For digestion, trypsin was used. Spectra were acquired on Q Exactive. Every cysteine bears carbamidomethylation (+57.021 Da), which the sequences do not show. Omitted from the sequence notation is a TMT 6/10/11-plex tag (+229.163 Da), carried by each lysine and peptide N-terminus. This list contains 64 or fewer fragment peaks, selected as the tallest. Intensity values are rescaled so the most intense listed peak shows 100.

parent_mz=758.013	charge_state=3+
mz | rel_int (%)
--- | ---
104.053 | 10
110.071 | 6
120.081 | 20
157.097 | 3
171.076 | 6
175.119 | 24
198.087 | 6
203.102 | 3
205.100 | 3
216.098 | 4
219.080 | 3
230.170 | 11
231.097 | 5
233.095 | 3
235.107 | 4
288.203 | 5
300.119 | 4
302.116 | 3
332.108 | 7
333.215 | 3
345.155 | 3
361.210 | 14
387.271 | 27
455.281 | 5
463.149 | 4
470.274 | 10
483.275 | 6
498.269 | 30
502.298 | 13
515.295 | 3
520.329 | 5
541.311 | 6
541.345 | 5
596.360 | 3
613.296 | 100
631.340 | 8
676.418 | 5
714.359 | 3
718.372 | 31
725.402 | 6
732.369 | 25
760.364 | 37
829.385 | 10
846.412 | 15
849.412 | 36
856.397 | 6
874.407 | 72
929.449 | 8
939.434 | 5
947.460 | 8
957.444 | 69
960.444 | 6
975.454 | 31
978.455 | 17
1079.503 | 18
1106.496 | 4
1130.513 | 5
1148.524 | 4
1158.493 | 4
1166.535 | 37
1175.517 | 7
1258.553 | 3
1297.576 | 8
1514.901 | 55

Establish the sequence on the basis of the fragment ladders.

In neutral form, the 3+ precursor at m/z 758.013 has a mass of 2271.017 Da.

The y-ion series, read from the C-terminus, with a start of 19.018 (water plus a proton):
y1 175.119: +156.101 = R
y2 288.203: +113.084 = L/I
y3 387.271: +99.068 = V
y4 502.298: +115.027 = D
y5 631.340: +129.042 = E
y6 718.372: +87.032 = S
y7 849.412: +131.040 = M
y8 978.455: +129.043 = E
y9 1079.503: +101.048 = T
y10 1166.535: +87.032 = S
y11 1297.576: +131.041 = M
MH+ - last y ion: 974.45 = a gap, not read here

We read the b series from the N-terminus, starting from a proton (1.007):
b1 361.210: +360.203 = M with the terminal +229.16
b2 498.269: +137.059 = H
b3 613.296: +115.027 = D
b4 760.364: +147.068 = F
b5 874.407: +114.043 = N
b6 975.454: +101.047 = T
b7 1106.496: +131.042 = M

The peptide matched here is MHDFNTMSTEMSEDVIR; its mass is calculated as 2271.017 Da. The steps do not tell L from I, so the letters chosen there are not shown by the ladders.

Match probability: 0.99
Ion assignments:
104.05  immonium M
110.07  immonium H
120.08  immonium F
175.12  y1
198.09  internal NT-H2O
203.10  internal TE-CO
205.10  internal TM-CO
216.10  internal NT
219.08  internal MS
230.17  intact tag
231.10  internal TE
233.10  internal TM
288.20  y2
332.11  internal SED
333.22  a1
361.21  b1
387.27  y3
463.15  internal MSED
470.27  a2
498.27  b2
502.30  y4
613.30  b3
631.34  y5
718.37  y6
732.37  a4
760.36  b4
846.41  a5
849.41  y7
856.40  b5-H2O
874.41  b5
947.46  a6
957.44  b6-H2O
960.44  y8-H2O
975.45  b6
978.46  y8
1079.50  y9
1106.50  b7
1148.52  y10-H2O
1166.54  y10
1175.52  b8-H2O
1297.58  y11